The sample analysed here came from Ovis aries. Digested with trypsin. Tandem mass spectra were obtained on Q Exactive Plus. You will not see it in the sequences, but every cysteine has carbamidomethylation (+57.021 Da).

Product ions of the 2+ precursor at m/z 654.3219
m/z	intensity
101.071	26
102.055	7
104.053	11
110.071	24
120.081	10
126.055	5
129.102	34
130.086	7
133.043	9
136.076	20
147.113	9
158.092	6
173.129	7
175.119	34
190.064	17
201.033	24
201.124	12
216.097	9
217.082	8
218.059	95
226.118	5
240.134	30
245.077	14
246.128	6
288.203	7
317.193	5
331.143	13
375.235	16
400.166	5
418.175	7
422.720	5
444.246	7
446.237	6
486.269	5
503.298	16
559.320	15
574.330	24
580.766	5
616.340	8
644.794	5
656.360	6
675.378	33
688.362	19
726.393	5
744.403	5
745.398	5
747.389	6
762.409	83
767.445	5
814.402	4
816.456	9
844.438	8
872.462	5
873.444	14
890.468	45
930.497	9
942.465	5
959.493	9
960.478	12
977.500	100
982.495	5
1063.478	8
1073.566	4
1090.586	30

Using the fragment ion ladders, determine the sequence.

In neutral form, the 2+ precursor at m/z 654.3219 has a mass of 1306.629 Da.

Take water plus a proton (19.018) as the start and read the y series from the C-terminus:
y1 175.119: +156.101 = R
y2 288.203: +113.084 = L/I
y3 375.235: +87.032 = S
y4 503.298: +128.063 = Q
y5 574.330: +71.032 = A
y6 675.378: +101.048 = T
y7 762.409: +87.031 = S
y8 890.468: +128.059 = Q
y9 977.500: +87.032 = S
y10 1090.586: +113.086 = L/I
Last y ion to MH+: 217.05 = a gap, perhaps C(+57.02) + G

b ions read from the N-terminal end; the starting point is a proton (1.007):
b2 218.059: +217.052 = a gap, perhaps C(+57.02) + G
b3 331.143: +113.084 = L/I
b4 418.175: +87.032 = S

These steps get as far as <217.052>LSQSTAQSLR, leaving the gaps open. Read L as L or I.

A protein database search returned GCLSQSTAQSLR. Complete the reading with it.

217.052 Da is GC(cam), whose residues add up to 217.052.
The peptide's calculated mass is 1306.630 Da.

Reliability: high
Ions assigned:
- y1, 175.12
- y2, 288.20
- y3, 375.24
- y4, 503.30
- y5, 574.33
- y6, 675.38
- y7, 762.41
- y8, 890.47
- y9, 977.50
- y10, 1090.59
- b2, 218.06
- b3, 331.14
- b4, 418.18
- y1-NH3, 158.09
- y4-NH3, 486.27
- y7-H2O, 744.40
- y8-H2O, 872.46
- y8-NH3, 873.44
- y9-H2O, 959.49
- y9-NH3, 960.48
- y10-NH3, 1073.57
- b4-H2O, 400.17
- a2, 190.06
- internal LS-CO, 173.13
- internal LS, 201.12
- internal SQ, 216.10
- Imm-Q, 101.07
- Imm-C(cam), 133.04